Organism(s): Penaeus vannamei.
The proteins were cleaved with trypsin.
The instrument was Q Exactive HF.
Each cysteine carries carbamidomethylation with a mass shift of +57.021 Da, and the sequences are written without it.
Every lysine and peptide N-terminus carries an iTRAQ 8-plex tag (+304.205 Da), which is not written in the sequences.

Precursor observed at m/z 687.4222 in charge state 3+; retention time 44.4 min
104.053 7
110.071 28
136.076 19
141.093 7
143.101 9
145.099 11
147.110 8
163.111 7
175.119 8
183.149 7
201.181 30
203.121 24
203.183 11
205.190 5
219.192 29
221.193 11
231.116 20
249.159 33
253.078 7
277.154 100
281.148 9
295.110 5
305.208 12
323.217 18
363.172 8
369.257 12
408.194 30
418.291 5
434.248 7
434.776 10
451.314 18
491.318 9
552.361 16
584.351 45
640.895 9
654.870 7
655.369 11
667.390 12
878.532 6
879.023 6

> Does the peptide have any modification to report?
No, none to report.

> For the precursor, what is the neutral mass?
With 1.00728 as the proton mass, (m/z − 1.00728) × 3 = 2059.245 Da.

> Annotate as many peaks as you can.
451.314 [y1], 552.361 [y2], 667.390 [y3], 369.257 [b1++], 434.776 [b2++], 491.318 [b3++], 584.351 [b5++], 640.895 [b6++], 104.053 [M immonium], 305.208 [tag ion]

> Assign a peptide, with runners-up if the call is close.
KMLADIIDTK - very strong, 99%

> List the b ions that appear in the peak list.
b1, b2, b3, b5 and b6.

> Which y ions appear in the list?
y1, y2 and y3.